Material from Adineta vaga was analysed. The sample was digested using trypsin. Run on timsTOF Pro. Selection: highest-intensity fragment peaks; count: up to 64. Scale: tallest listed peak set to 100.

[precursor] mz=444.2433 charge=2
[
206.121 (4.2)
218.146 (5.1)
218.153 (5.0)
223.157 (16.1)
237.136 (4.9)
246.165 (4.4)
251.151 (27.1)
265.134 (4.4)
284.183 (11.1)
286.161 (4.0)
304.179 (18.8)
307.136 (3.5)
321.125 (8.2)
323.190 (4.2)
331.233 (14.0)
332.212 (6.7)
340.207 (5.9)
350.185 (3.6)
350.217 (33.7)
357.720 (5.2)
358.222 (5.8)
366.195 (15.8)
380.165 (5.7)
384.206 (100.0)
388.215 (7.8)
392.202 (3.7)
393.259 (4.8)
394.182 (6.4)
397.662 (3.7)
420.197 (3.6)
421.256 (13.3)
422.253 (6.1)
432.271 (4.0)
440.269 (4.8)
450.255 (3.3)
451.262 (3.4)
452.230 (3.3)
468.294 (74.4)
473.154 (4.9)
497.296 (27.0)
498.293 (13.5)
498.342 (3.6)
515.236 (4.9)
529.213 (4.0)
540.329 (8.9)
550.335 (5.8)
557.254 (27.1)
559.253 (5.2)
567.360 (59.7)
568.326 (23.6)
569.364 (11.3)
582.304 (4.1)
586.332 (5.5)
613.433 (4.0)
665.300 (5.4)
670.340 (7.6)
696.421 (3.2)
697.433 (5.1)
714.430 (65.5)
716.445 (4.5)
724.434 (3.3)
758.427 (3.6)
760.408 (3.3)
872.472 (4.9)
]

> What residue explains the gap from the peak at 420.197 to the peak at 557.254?
The two peaks differ by 137.057; this matches histidine (H), residue mass 137.059.

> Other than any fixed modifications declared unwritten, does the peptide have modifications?
Yes, the peptide carries acetylation on the N-terminus.

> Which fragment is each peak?
218.153 -> y2 +AK, 331.233 -> y3 +L, 468.294 -> y4 +H, 567.360 -> y5 +V, 284.183 -> y5^2, 714.430 -> y6 +F, 357.720 -> y6^2, 321.125 -> b2 +[Acetyl]-MF, 420.197 -> b3 +V, 557.254 -> b4 +H, 670.340 -> b5 +L, 451.262 -> y4-17, 550.335 -> y5-17, 392.202 -> a3, 350.217 -> internal-VHL, 384.206 -> internal-FVH, 421.256 -> internal-VHLA

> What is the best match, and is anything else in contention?
[Acetyl]-MFVHLAK (fairly confident, 95%)

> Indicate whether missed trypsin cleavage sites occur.
It has none.